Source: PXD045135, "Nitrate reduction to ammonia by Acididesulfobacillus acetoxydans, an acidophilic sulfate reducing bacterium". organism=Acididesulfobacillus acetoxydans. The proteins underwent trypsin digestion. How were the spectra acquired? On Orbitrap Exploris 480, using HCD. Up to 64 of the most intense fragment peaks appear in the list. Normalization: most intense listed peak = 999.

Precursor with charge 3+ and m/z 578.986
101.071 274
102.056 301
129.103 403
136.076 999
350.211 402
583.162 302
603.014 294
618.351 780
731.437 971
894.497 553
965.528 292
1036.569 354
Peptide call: GAISDVGVAAYLAESALK
Certainty: 0.90
Elemental formula: C77H127N19O26 | Bond coverage: 5 of 17 | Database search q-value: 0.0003 | Protein match: Formiminotransferase-cyclodeaminase protein (DEACI_2511, A0A8S0WZR2) | Measured neutral mass: 1733.936 Da
Peaks accounted for: 618.351 y_6, 731.437 y_7, 894.497 y_8, 965.528 y_9, 1036.569 y_10, 129.103 y_1-18, 101.071 a_2, 102.056 imm(E), 136.076 imm(Y)